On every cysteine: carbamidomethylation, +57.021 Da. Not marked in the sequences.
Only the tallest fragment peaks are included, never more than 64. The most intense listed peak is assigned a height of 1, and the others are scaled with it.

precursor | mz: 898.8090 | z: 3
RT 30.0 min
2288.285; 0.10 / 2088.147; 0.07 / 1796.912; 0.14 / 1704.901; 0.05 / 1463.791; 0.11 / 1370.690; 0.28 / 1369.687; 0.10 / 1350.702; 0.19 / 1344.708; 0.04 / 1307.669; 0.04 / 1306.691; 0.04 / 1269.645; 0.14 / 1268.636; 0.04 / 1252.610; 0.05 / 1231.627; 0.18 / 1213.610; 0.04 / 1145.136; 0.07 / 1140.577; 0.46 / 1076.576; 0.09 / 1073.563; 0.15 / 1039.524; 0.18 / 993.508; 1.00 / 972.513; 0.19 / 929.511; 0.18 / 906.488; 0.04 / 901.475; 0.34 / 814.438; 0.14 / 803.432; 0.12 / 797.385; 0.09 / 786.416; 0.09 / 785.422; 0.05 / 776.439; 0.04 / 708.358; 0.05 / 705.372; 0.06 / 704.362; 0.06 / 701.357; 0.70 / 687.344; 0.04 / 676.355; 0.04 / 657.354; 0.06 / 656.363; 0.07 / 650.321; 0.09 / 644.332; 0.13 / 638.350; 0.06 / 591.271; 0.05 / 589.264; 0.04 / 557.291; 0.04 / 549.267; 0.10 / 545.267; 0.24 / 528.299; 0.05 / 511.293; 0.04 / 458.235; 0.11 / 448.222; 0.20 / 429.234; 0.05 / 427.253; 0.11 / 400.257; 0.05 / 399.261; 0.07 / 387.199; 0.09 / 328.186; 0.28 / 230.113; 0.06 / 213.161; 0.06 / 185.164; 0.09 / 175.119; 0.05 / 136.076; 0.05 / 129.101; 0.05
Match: GEGYSLYLRPTLIGTTASLGVSAPDR
Posterior probability: 0.99
Other contenders: none
Elemental formula: C119H192N32O39
Mass error: +1.0 ppm
Matched intensity: 40%
Bond coverage: 15 of 25
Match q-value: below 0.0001
Measured neutral mass: 2693.405 Da
Interpreted peaks: 136.076: imm. Y, 175.119: y1, 387.199: y3, 458.235: y4, 545.267: y5, 589.264: b6-H2O, 644.332: y6, 701.357: y7, 814.438: y8, 901.475: y9, 972.513: y10, 1039.524: b9, 1073.563: y11, 1213.610: y13-H2O, 1231.627: y13, 1344.708: y14, 1350.702: b12, 1463.791: b13, 1704.901: b16-H2O, 2088.147: y20, 2288.285: y22
Apparently also in the isolation window: LVDVTQFPVFTTPM[Oxidation]GK (2+, m/z 898.47): 213.161: b2, 328.186: b3, 427.253: b4, 448.222: y4, 528.299: b5, 549.267: y5, 650.321: y6, 656.363: b6, 797.385: y7, 803.432: b7, 993.508: y9, 1140.577: y10, 1268.636: y11, 1369.687: y12

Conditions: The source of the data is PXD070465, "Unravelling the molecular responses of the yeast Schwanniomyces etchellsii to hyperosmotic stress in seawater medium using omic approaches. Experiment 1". Sample details: organism: Schwanniomyces etchellsii; strain: CECT 11406; material: yeast cells. Protease used: trypsin. The mass spectrometer used for acquisition was TripleTOF 6600+.